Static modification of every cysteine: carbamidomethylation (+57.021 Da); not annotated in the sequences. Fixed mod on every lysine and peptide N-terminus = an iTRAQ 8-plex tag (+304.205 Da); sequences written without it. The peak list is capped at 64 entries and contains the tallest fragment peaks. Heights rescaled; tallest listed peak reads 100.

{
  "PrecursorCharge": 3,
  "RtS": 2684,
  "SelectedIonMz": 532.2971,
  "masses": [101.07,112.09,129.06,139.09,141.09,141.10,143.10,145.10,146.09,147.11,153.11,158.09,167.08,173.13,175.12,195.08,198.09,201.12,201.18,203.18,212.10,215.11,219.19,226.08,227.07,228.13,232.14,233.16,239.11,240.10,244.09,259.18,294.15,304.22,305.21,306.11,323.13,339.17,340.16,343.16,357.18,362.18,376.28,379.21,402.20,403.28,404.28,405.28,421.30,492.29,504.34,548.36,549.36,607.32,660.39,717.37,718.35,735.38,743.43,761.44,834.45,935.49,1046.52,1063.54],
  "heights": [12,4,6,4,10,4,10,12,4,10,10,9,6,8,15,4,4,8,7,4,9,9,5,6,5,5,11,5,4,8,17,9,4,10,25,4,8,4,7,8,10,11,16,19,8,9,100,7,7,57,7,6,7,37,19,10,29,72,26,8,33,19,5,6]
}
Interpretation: VQQTVQDLFGR, probability 99%
Modified residues: only the fixed ones
Calculated mass: 1593.8782 Da
Error: -5.4 ppm
Explained intensity: 71%
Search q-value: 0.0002
Observed mass: 1593.869 Da
Order taken from the database: none
Ion assignments: Q immonium at 101.07, R-NH3 immonium at 112.09, y(1)-NH3 at 158.09, internal TV-CO at 173.13, y(1) at 175.12, internal TV at 201.12, y(2)-NH3 at 215.11, internal VQ at 228.13, y(2) at 232.14, internal QD at 244.09, internal VQD at 343.16, internal QDL at 357.18, y(3)-NH3 at 362.18, a(1) at 376.28, y(3) at 379.21, b(1) at 404.28, b(1) isotope at 405.28, y(4) at 492.29, a(2) at 504.34, y(5) at 607.32, b(3) at 660.39, y(6)-H2O at 717.37, y(6)-NH3 at 718.35, y(6) at 735.38, b(4)-H2O at 743.43, b(4) at 761.44, y(7) at 834.45, y(8) at 935.49, y(9)-NH3 at 1046.52, y(9) at 1063.54

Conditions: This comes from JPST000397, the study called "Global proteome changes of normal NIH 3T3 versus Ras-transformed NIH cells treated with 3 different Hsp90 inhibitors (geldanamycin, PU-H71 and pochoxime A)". Material from Mus musculus was analysed. The sample: material: cultured fibroblast cells; time: 24 h treatment; medium: DMEM with 10% fetal bovine serum; mixed in run: normal NIH-3T3 and Ras-transformed NIH-3T3 cells treated with vehicle (DMSO), geldanamycin, PU-H71 or pochoxime A. The digestion used trypsin. The mass spectrometer used for acquisition was TripleTOF 5600.